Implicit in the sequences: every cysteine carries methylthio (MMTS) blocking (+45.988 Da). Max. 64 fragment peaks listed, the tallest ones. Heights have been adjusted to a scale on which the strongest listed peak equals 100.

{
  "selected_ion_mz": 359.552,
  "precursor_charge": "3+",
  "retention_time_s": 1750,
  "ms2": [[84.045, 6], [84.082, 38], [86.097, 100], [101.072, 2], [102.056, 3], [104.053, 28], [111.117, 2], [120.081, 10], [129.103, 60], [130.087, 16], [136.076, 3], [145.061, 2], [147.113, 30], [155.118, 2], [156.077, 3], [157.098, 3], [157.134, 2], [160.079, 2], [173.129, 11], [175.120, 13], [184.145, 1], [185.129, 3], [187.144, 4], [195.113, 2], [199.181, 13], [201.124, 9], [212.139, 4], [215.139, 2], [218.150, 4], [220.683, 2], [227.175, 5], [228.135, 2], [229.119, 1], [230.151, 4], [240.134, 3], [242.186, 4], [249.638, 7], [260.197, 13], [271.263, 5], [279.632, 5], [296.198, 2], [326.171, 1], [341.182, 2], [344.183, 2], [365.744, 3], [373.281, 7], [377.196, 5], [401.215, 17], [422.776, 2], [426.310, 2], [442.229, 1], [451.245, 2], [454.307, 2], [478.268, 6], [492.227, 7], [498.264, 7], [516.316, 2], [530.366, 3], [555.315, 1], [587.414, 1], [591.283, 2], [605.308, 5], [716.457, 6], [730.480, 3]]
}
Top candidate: KETMTLILK
Reliability: 0.98
Molecular formula: C48H89N11O14S
Share of listed intensity explained: 65%
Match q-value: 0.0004
Neutral mass: 1075.634 Da
Residues whose order the peaks leave open: K1-M4
Peak identities:
ion	m/z
y(1) +K	147.113
y(2) +L	260.197
y(3) +I	373.281
y(3)(2+)	187.144
y(5) +TL	587.414
b(5)	591.283
y(1)-H2O	129.103
y(1)-NH3	130.087
y(2)-H2O	242.186
b(2)-H2O	240.134
b(3)-H2O	341.182
a(2)	230.151
internal-LI-CO	199.181
internal-TL	215.139
internal-LI	227.175
imm(E-H2O)	84.045
imm(K-NH3)	84.082
imm(L/I)	86.097
imm(E)	102.056
imm(M)	104.053

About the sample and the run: The sample analysed here came from Mus musculus. Sample details: strain: C2C12; material: myoblast cell protein extract; treatment: biotinylated lnc-GD2H RNA pulldown; extract: streptavidin RNA pulldown, excised gel band. Digestion enzyme: trypsin. Acquired on Q Exactive.